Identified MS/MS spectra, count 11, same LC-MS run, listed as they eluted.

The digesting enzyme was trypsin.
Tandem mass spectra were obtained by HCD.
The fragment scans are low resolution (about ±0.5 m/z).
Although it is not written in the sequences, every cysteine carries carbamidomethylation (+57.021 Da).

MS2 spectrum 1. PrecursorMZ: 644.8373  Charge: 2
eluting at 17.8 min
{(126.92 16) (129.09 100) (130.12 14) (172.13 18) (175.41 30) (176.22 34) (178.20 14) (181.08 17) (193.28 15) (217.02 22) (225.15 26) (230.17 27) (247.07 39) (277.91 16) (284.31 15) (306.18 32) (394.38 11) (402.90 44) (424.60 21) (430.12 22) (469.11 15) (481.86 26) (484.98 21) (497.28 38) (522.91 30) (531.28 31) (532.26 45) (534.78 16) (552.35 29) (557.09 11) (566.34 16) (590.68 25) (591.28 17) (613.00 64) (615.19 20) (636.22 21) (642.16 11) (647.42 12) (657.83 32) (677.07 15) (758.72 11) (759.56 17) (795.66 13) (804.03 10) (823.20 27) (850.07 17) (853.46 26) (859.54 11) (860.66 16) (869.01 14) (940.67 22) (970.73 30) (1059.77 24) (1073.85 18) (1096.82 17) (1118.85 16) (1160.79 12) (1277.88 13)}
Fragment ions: 531.28 [b5+] | 230.17 [b2+] | 1059.77 [y9+] | 430.12 [b4+ or y7++] | 1160.79 [y10+] | 859.54 [y7+]
Putative peptide: KTTVTGIEM(ox)HR
Probability correct: 0.90
Other contenders: none found

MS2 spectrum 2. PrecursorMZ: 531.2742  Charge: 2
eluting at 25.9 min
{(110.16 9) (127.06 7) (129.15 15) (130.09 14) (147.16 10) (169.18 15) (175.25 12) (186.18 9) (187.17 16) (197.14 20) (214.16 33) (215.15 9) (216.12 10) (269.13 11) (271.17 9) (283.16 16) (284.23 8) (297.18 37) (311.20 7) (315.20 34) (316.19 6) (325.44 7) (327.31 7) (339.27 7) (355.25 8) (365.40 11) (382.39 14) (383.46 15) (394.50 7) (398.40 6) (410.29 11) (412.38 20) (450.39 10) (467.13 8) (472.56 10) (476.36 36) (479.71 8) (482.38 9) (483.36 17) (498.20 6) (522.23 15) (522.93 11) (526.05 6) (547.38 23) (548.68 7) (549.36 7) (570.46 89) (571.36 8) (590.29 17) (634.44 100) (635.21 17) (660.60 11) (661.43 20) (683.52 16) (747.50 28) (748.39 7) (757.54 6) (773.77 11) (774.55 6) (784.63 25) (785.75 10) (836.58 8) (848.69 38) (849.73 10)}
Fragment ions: 634.44 [y6+] | 848.69 [y8+] | 297.18 [b3-H2O+] | 476.36 [y4+] | 315.20 [b3+] | 214.16 [b2+] | 747.50 [y7+] | 547.38 [y5+] | 197.14 [b2-NH3+] | 522.23 [prec-H2O++] | 175.25 [y1+] | 410.29 [b4-H2O+] | 849.73 [y8+ isotope] | 186.18 [a2+] | 748.39 [y7+ isotope]
Putative peptide: VNTISAGPM(ox)R
Probability correct: 0.99
Other contenders: none found

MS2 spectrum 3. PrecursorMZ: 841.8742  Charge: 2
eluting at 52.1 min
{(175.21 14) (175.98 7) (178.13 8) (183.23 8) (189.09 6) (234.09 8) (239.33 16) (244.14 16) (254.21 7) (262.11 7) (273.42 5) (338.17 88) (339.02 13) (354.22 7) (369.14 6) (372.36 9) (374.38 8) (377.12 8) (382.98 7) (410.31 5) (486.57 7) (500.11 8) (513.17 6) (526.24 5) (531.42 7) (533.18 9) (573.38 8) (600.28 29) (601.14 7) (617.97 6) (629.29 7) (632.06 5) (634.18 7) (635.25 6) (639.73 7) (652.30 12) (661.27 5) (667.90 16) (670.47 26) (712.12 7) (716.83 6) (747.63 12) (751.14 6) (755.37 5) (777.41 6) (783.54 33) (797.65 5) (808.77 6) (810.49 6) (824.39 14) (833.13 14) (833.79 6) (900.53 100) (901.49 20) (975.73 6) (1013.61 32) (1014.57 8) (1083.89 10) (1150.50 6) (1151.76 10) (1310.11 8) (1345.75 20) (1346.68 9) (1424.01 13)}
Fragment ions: 900.53 [y8+] | 338.17 [y2+] | 783.54 [b8+] | 1013.61 [y9+] | 600.28 [y4+] | 670.47 [b7+] | 901.49 [y8+ isotope] | 1345.75 [b14+] | 175.21 [y1+] | 833.13 [prec-H2O++] | 1424.01 [y13+] | 652.30 [b7-H2O+] | 533.18 [b6+] | 1346.68 [b14+ isotope] | 1014.57 [y9+ isotope] | 601.14 [y4+ isotope] | 189.09 [b2+]
Putative peptide: STAGDTHLGGADFDYR
Probability correct: 0.99
Other contenders: none found

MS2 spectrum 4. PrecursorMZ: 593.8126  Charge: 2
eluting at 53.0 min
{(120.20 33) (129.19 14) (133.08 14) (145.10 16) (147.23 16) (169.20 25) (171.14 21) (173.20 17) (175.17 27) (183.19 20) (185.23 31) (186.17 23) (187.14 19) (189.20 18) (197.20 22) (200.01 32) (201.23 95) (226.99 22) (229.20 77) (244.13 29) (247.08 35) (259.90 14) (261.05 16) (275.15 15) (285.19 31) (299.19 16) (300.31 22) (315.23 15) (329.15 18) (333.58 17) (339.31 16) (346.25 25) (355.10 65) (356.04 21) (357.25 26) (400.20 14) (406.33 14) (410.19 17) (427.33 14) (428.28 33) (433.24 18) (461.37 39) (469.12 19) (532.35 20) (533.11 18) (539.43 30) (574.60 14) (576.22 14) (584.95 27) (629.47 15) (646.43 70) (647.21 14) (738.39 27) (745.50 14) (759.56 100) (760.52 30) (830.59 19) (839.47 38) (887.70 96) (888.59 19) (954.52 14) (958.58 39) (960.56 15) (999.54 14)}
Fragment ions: 759.56 [y7+] | 887.70 [y9+] | 201.23 [a2+] | 229.20 [b2+] | 646.43 [y6+] | 958.58 [y10+] | 461.37 [y4+] | 428.28 [b5+] | 760.52 [y7+ isotope] | 584.95 [prec-H2O++] | 175.17 [y1+] | 357.25 [b4+] | 300.31 [b3+] | 532.35 [y5+] | 888.59 [y9+ isotope] | 830.59 [y8+] | 410.19 [b5-H2O+] | 339.31 [b4-H2O+] | 400.20 [a5+]
Putative peptide: DLAGALNAGQTR
Probability correct: 0.99
Other contenders: none found

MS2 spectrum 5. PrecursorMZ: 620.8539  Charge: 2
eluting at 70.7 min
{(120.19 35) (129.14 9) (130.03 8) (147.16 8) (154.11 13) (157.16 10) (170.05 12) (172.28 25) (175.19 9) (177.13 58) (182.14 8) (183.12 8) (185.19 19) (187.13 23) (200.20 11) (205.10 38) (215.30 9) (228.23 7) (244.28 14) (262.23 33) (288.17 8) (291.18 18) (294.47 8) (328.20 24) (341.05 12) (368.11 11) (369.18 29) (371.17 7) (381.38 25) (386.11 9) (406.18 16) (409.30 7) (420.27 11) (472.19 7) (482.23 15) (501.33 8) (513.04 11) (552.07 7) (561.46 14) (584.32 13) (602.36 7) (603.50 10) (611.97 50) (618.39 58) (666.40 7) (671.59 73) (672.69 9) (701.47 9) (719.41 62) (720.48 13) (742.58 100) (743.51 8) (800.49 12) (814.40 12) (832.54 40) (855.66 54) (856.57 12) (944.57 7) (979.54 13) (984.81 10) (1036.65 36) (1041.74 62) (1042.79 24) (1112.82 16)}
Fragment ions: 742.58 [y7+] | 671.59 [y6+] | 1041.74 [y10+] | 855.66 [y8+] | 611.97 [prec-H2O++] | 369.18 [b4-NH3+] | 172.28 [a2+] | 1042.79 [y10+ isotope] | 1112.82 [y11+] | 856.57 [y8+ isotope] | 200.20 [b2+] | 984.81 [y9+] | 157.16 [y1-H2O+] | 672.69 [y6+ isotope] | 175.19 [y1+] | 288.17 [y2+] | 501.33 [y4+] | 743.51 [y7+ isotope] | 183.12 [b2-NH3+] | 182.14 [b2-H2O+]
Putative peptide: QAGEIAGLNVLR
Probability correct: 0.99
Other contenders: none found

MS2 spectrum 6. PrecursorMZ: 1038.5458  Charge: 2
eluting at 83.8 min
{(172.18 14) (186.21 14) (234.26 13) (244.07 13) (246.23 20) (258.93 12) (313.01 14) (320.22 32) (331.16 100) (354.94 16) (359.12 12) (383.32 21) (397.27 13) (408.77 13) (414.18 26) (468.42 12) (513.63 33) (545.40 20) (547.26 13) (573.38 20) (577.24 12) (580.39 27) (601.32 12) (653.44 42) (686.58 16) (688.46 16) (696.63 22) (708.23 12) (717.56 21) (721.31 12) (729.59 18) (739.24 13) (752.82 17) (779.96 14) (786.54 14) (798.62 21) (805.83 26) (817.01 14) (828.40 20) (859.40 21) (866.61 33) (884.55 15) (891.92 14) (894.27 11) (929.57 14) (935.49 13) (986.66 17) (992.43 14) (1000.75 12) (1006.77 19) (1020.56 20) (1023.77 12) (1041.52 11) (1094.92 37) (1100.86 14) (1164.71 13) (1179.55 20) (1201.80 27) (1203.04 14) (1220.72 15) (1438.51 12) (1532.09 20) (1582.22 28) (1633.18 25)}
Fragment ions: 331.16 [b3+] | 1201.80 [y12+] | 1633.18 [y17+] | 717.56 [b7+] | 545.40 [b5+] | 1532.09 [y16+] | 246.23 [y2+] | 817.01 [y17++] | 1100.86 [y11+]
Putative peptide: TNDITGDGTTTATVLGQAIVK
Probability correct: 0.90
Other contenders: none found

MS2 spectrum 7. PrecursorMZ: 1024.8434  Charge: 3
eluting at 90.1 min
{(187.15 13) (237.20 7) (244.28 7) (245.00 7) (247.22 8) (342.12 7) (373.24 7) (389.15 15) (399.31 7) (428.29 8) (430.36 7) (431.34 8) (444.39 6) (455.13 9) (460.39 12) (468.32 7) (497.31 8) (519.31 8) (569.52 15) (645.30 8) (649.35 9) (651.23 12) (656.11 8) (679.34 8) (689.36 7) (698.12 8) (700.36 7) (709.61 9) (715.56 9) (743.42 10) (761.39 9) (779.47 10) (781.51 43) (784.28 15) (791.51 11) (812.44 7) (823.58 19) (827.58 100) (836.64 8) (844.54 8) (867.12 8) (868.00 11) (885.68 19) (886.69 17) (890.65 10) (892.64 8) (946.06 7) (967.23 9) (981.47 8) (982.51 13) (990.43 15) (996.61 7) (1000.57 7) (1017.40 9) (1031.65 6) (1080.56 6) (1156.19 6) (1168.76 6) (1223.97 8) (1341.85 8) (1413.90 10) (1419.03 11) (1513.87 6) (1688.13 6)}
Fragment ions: 823.58 [y16++] | 885.68 [y8+] | 389.15 [y3+] | 982.51 [b11-H2O+] | 187.15 [a2+] | 460.39 [y4+] | 715.56 [b8+] | 867.12 [y17++] | 689.36 [y6+] | 1000.57 [b11+] | 996.61 [y9-H2O+] | 444.39 [a5+]
Putative peptide: TLAGEDGAVSVIGAVSPAGGDM(ox)SEPVTQATLR
Probability correct: 0.90
Other contenders: none found

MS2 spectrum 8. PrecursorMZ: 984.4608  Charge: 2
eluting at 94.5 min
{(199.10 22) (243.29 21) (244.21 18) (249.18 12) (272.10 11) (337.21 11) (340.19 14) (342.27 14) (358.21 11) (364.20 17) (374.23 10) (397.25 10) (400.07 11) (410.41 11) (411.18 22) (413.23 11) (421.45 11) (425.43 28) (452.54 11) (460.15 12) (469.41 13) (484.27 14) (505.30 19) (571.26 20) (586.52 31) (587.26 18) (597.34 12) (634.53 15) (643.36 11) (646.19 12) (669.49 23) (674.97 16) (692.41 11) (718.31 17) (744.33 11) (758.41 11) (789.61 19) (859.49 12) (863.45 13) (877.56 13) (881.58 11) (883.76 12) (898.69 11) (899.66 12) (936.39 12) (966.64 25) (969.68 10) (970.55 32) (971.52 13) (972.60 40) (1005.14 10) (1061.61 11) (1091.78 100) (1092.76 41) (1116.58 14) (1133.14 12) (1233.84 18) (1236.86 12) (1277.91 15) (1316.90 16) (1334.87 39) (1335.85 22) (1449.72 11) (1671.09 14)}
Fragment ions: 1091.78 [y10+] | 1092.76 [y10+ isotope] | 1334.87 [y12+] | 586.52 [y6-H2O+] | 1335.85 [y12+ isotope] | 243.29 [b3+] | 505.30 [b5+] | 718.31 [y7+] | 1316.90 [y12-H2O+] | 634.53 [b6+] | 1277.91 [y11+] | 340.19 [b4-H2O+] | 877.56 [b8+] | 863.45 [y15++ or y8-H2O+] | 859.49 [b8-H2O+] | 881.58 [y8+] | 358.21 [b4+]
Putative peptide: GGQDFEGWPIYNSVAEAK
Probability correct: 0.90
Other contenders: none found

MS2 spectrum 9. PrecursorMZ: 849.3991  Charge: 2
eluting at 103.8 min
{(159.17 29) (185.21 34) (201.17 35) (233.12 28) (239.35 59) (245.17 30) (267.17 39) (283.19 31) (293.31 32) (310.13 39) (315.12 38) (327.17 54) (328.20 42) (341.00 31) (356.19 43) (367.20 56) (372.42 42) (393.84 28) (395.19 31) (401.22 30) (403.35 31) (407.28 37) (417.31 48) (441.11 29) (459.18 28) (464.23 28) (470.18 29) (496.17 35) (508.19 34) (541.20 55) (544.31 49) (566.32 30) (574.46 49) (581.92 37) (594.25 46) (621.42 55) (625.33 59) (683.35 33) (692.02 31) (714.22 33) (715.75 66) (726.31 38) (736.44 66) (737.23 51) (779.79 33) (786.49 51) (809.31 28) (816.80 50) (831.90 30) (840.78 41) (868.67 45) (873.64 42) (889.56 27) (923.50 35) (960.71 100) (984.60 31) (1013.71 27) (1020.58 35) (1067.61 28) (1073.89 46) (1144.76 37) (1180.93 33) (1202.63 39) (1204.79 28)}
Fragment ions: 960.71 [y7+] | 736.44 [y5+] | 625.33 [b6+] | 367.20 [b4+] | 621.42 [y4+] | 873.64 [y6+] | 840.78 [prec-H2O++] | 1202.63 [y9+] | 496.17 [b5+] | 159.17 [immonium W]
Putative peptide: (pyro)-QPSAEELSHDFLWR
Probability correct: 0.99
Other contenders: none found

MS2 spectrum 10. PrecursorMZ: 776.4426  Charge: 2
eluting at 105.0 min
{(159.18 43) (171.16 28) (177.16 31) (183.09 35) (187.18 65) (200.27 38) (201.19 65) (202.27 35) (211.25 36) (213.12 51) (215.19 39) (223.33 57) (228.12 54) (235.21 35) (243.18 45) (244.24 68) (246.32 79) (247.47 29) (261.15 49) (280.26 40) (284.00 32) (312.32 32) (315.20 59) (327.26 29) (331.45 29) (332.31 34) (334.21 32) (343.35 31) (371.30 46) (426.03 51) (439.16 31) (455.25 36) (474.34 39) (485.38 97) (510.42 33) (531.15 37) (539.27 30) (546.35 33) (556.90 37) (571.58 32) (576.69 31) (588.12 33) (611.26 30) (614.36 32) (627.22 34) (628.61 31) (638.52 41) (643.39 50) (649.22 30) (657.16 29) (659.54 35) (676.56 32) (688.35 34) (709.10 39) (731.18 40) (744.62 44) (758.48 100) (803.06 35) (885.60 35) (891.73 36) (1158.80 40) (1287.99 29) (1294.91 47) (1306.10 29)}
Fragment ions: 485.38 [y4+] | 244.24 [y2+] | 1294.91 [y11+] | 614.36 [y5+] | 327.26 [a3+]
Putative peptide: WAPVELIEELKPK
Probability correct: 0.90
Other contenders: none found

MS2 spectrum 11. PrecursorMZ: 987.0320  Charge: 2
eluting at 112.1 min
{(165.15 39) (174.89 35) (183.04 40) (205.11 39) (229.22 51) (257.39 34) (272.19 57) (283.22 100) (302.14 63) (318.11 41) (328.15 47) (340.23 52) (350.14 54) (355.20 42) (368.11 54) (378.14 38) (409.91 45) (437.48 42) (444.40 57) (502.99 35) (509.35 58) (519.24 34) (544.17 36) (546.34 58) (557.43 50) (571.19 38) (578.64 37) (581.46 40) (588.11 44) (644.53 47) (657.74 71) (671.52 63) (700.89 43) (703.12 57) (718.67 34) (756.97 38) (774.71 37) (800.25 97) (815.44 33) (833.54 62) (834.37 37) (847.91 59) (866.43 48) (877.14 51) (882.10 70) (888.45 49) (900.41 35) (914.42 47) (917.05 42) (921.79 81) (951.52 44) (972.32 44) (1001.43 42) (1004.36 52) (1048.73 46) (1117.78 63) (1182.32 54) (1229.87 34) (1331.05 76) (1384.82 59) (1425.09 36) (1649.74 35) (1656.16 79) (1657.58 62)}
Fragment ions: 1656.16 [y16+] | 1331.05 [y13+] | 833.54 [y8+] | 205.11 [b2+] | 834.37 [y8+ isotope] | 1229.87 [y12+]
Putative peptide: M(ox)GLPEVTLGLLPGFAGTQR
Probability correct: 0.90
Other contenders: none found